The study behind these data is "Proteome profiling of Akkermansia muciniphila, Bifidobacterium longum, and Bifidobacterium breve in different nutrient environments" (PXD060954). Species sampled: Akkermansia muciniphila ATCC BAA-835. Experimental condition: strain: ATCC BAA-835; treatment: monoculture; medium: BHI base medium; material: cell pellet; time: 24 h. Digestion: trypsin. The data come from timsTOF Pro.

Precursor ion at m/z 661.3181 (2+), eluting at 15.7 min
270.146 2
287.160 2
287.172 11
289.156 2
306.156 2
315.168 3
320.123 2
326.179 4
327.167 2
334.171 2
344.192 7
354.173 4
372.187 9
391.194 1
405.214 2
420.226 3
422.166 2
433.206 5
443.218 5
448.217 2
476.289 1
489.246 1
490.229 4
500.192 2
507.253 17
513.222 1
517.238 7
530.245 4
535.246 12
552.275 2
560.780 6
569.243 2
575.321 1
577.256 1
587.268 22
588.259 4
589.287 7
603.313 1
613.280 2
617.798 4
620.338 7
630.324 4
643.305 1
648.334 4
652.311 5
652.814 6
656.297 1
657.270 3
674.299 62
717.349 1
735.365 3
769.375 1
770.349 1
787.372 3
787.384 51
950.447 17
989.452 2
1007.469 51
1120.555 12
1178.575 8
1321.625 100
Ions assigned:
m/z 306.156: y2
m/z 443.218: y3
m/z 530.245: y4
m/z 587.268: y5
m/z 674.299: y6
m/z 787.384: y7
m/z 950.447: y8
m/z 1007.469: y9
m/z 1120.555: y10
m/z 560.780: y10^2
m/z 589.287: y11^2
m/z 617.798: y12^2
m/z 315.168: b4
m/z 372.187: b5
m/z 535.246: b6
m/z 648.334: b7
m/z 735.365: b8
m/z 513.222: y4-NH3
m/z 656.297: y6-H2O
m/z 657.270: y6-NH3
m/z 769.375: y7-H2O
m/z 770.349: y7-NH3
m/z 989.452: y9-H2O
m/z 552.275: y10-NH3^2
m/z 354.173: b5-H2O
m/z 517.238: b6-H2O
m/z 630.324: b7-H2O
m/z 717.349: b8-H2O
m/z 287.172: a4
m/z 344.192: a5
m/z 507.253: a6
m/z 620.338: a7
m/z 652.311: p-H2O^2
m/z 652.814: p-NH3^2
m/z 1321.625: p
m/z 391.194: internal GLGY
Candidate peptides:
  SGGLGYLSGSHMR [confident]
Modified residues: none
Formula: C55H88N18O18S
Calculated monoisotopic mass: 1320.6245 Da
Backbone bonds with an ion: 11 of 12
From protein: Alpha-glucan phosphorylase (Amuc_0235, B2UMC9)
Measured neutral mass: 1320.622 Da